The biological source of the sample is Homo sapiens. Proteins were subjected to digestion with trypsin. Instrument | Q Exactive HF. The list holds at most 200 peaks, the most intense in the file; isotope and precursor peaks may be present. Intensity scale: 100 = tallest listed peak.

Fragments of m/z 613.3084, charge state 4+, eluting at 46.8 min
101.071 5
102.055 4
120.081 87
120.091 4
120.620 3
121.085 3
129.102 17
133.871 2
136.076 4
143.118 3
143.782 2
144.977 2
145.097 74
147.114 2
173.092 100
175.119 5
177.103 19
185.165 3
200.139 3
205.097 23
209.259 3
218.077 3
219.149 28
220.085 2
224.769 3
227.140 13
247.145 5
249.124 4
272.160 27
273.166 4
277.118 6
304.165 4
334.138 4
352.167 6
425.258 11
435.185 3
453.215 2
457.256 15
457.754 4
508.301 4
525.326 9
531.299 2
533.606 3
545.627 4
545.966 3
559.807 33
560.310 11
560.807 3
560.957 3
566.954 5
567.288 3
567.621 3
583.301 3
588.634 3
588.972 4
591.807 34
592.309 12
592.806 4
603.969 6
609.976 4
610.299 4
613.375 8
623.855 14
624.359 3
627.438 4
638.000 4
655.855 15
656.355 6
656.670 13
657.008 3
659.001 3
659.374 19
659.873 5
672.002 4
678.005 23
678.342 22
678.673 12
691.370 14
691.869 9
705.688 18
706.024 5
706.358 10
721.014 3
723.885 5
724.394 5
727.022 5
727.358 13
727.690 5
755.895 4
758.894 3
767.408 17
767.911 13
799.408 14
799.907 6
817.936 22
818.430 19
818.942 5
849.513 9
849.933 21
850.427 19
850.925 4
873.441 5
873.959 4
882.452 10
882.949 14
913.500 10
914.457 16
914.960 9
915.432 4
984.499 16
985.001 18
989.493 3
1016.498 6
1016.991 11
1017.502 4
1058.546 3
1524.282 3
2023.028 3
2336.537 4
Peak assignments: y1 +R = 175.119, y4 +PRP = 525.326, y8 = 913.500, y8++ = 457.256, y11++ +GPD = 591.807, y12++ +K = 655.855, y13++ +A = 691.370, y14++ +E = 755.895, y15++ +S = 799.408, y16++ +T = 849.933, y16+++ = 566.954, y17++ +E = 914.457, y17+++ = 609.976, y18+++ +F = 659.001, y19++ +G = 1016.498, y19+++ = 678.005, b2 +TA = 173.092, b3 +V = 272.160, b21+++ = 727.022, y4-NH3 = 508.301, y8-CH4SO++ = 425.258, y11-CH4SO++ = 559.807, y12-CH4SO++ = 623.855, y13-CH4SO++ = 659.374, y15-CH4SO++ = 767.408, y16-CH4SO++ = 817.936, y17-CH4SO++ = 882.452, y19-CH4SO++ = 984.499, a2 = 145.097, internal-FG-CO = 177.103, internal-AK = 200.139, internal-FG = 205.097, internal-VF-CO = 219.149, internal-VF = 247.145, internal-FE-CO = 249.124, internal-FE = 277.118, internal-VFG = 304.165, internal-GFE = 334.138, internal-FGF = 352.167, internal-GFET = 435.185, immonium E = 102.055, immonium F = 120.081, immonium F isotope = 121.085, b3 isotope = 273.166, y8++ isotope = 457.754, y11-CH4SO++ isotope = 560.310, y11-CH4SO++ 2nd isotope = 560.807, y16+++ isotope = 567.288, y16+++ 2nd isotope = 567.621, y11++ isotope = 592.309, y11++ 2nd isotope = 592.806, y12-CH4SO++ isotope = 624.359, y12++ isotope = 656.355, y13-CH4SO++ isotope = 659.873, y19+++ isotope = 678.342, y19+++ 2nd isotope = 678.673, y13++ isotope = 691.869, b21+++ isotope = 727.358, b21+++ 2nd isotope = 727.690, y15-CH4SO++ isotope = 767.911, y15++ isotope = 799.907, y16-CH4SO++ isotope = 818.430, y16++ isotope = 850.427, y16++ 2nd isotope = 850.925, y17-CH4SO++ isotope = 882.949, y17++ isotope = 914.960, y19-CH4SO++ isotope = 985.001, y19++ isotope = 1016.991, y19++ 2nd isotope = 1017.502
Top candidate: TAVFGFETSEAKGPDGM[+15.9949]ALPRPR
Certainty: very strong, 99%
Other contenders: none in contention
PTMs: oxidation on M17; Formula: C107H168N30O34S; Monoisotopic mass: 2449.2060 Da; Precursor error: -0.6 ppm; Backbone bonds with an ion: 15 of 22; Order taken from the database: T1-A2, G13-D15, G16-L19, P20-R21